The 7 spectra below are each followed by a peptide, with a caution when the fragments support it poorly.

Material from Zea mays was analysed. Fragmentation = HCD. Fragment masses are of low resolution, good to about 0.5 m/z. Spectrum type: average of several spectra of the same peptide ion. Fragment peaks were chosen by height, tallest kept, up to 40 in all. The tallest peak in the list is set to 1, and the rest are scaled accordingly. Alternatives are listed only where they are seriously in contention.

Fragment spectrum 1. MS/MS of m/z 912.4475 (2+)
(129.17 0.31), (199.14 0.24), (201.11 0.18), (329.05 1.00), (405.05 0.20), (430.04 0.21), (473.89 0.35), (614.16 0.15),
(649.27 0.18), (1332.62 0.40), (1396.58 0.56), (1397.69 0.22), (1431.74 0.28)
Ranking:
  TNIVGM(ox)EANM(ox)EQLLTK | 0.60
  anything else | 0.40
Peak assignments: y1-H2O at 129.17, b2-NH3 at 199.14, b3 at 329.05, y4 at 473.89, b6-H2O at 614.16, b12-H2O at 1332.62, y12 at 1396.58, y12 isotope at 1397.69

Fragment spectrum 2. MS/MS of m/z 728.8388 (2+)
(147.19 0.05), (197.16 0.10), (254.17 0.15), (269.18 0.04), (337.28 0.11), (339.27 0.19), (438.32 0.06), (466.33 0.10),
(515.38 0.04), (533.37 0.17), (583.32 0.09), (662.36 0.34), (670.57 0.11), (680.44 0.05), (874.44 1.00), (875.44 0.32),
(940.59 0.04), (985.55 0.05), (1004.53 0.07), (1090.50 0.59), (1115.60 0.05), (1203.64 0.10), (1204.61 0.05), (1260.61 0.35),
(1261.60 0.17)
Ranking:
  VPGLSEPDEN(deam)GWR | 0.99
Mods: deamidation on N10
Theoretical neutral mass: 1455.6630 Da
Matched intensity: 88%
Cleavages seen: 7 of 12
Peak assignments: b2 at 197.16, b3 at 254.17, a4 at 339.27, y4-H2O at 515.38, y4 at 533.37, b6 at 583.32, y5 at 662.36, y12-H2O++ at 670.57, b7 at 680.44, y7 at 874.44, y7 isotope at 875.44, y8-H2O at 985.55, y9 at 1090.50, y10 at 1203.64, y10 isotope at 1204.61, y11 at 1260.61, y11 isotope at 1261.60

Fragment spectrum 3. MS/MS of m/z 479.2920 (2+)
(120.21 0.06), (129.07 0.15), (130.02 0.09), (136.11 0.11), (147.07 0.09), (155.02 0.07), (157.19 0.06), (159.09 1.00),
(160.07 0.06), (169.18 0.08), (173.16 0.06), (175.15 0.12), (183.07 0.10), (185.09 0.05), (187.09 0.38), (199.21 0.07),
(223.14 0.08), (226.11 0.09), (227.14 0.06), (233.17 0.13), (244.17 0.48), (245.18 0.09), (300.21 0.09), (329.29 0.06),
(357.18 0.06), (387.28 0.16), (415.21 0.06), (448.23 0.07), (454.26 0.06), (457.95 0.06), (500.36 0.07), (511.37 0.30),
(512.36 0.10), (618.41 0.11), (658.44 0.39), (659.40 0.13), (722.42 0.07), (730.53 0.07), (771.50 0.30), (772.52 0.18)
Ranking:
  SVIFGPLPK | 0.99
Mods: none
Theoretical neutral mass: 956.5695 Da
Matched intensity: 68%
Cleavages seen: 7 of 8
Peak assignments: immonium F at 120.21, y1-H2O at 129.07, y1 at 147.07, a2 at 159.09, b2-H2O at 169.18, b2 at 187.09, y2-H2O at 226.11, y2 at 244.17, b3 at 300.21, y3 at 357.18, y4 at 454.26, y5 at 511.37, y5 isotope at 512.36, y6 at 658.44, y6 isotope at 659.40, y7 at 771.50, y7 isotope at 772.52

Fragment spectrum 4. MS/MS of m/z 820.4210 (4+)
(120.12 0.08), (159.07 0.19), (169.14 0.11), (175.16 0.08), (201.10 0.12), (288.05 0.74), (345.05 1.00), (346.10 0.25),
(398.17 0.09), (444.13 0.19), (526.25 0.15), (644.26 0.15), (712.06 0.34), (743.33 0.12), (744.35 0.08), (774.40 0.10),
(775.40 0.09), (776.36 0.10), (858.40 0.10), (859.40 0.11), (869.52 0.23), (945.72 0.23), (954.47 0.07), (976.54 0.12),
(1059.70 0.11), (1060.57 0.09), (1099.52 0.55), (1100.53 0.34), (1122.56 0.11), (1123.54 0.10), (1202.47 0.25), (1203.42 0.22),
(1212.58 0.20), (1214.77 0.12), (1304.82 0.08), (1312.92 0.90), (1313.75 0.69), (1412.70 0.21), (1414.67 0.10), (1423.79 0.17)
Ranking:
  TWGVPIPVFYHVDSQ(deam)EPLITEETIEHIK | 0.90
Mods: deamidation on Q15
Theoretical neutral mass: 3277.6547 Da
Matched intensity: 58%
Cleavages seen: 10 of 27
Peak assignments: immonium F at 120.12, immonium W at 159.07, b2 at 288.05, b3 at 345.05, b4 at 444.13, y4 at 526.25, y12++ at 712.06, y13++ at 776.36, y7 at 869.52, y24+++ at 945.72, y9 at 1099.52, y9 isotope at 1100.53, y10 at 1212.58, y22++ at 1312.92

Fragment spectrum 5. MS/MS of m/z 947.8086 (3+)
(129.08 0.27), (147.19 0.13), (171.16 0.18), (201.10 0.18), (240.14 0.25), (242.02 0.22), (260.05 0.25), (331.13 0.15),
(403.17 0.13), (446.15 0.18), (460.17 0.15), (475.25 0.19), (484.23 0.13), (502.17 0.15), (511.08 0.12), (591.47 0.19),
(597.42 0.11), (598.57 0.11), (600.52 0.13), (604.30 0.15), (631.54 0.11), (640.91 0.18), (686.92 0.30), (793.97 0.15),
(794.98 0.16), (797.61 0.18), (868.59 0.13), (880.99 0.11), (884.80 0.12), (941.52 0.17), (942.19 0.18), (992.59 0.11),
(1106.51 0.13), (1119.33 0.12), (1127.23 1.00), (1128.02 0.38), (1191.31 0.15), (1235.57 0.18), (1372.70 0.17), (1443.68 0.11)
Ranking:
  STAAEKPVEN(deam)ATVVAHENSTTVENTLK | 0.98
Mods: deamidation on N10
Theoretical neutral mass: 2840.4040 Da
Matched intensity: 54%
Cleavages seen: 13 of 26
Peak assignments: y1-H2O at 129.08, y1 at 147.19, b3-H2O or y2-H2O at 242.02, b3 at 260.05, b4 at 331.13, y7++ at 403.17, b5 at 460.17, y4 at 475.25, y5 at 604.30, y12++ or y19+++ at 686.92, b16-H2O++ or y22+++ at 794.98, b17++ at 868.59, y9 at 992.59, y10 at 1106.51, b22++ or y21-NH3++ at 1119.33, y21++ at 1127.23, y11 at 1235.57, y12 at 1372.70, y13 at 1443.68

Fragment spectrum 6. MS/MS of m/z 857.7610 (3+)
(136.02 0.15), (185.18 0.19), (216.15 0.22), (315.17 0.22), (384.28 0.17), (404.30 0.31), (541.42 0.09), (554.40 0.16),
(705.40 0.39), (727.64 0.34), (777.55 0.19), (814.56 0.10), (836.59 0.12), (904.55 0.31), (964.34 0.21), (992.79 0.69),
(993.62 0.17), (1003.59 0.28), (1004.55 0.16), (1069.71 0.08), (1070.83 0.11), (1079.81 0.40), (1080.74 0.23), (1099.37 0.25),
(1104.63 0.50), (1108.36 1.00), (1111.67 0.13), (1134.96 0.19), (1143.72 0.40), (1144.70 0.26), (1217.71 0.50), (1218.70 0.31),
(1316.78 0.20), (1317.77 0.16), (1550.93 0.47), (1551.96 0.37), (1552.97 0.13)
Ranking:
  VDAAGSSGAGFTPHVITVQAGEDVASK | 0.99
Mods: none
Theoretical neutral mass: 2570.2613 Da
Matched intensity: 75%
Cleavages seen: 14 of 26
Peak assignments: y2-H2O at 216.15, y4 at 404.30, y7 at 705.40, y14++ at 727.64, y9 at 904.55, y19++ at 964.34, y20++ at 992.79, y10 at 1003.59, y10 isotope at 1004.55, y22-H2O++ at 1070.83, y22++ at 1079.81, y23-H2O++ at 1099.37, y11 at 1104.63, y23++ at 1108.36, y24++ at 1143.72, y12 at 1217.71, y12 isotope at 1218.70, y13 at 1316.78, y13 isotope at 1317.77, y15 at 1550.93, y15 isotope at 1551.96

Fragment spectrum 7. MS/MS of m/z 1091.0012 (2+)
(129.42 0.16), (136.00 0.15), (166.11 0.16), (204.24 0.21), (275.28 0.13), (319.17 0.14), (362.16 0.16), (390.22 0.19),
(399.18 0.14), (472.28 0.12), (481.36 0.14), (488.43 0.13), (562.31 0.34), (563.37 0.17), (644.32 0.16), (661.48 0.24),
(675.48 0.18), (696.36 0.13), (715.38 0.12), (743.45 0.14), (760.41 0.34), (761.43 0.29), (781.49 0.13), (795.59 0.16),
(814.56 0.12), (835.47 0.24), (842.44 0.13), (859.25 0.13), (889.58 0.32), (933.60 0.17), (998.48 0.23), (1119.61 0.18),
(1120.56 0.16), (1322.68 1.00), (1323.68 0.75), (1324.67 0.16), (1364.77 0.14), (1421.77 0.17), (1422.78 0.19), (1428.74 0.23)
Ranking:
  VM(ox)DAGGNVVPNLYC(cam)IGDAN(deam)GK | 0.99
Mods: oxidation on M2, carbamidomethylation on C14 and deamidation on N19
Theoretical neutral mass: 2179.9878 Da
Matched intensity: 61%
Cleavages seen: 11 of 20
Peak assignments: immonium Y at 136.00, y2 at 204.24, y3 at 319.17, b3 at 362.16, y4 at 390.22, b5-H2O at 472.28, y6 at 562.31, y6 isotope at 563.37, b7-NH3 at 644.32, b7 at 661.48, y7 at 675.48, b8-NH3 at 743.45, b8 at 760.41, y8 at 835.47, b9-NH3 at 842.44, y9 at 998.48, y12 at 1322.68, y12 isotope at 1323.68, y13 at 1421.77, y13 isotope at 1422.78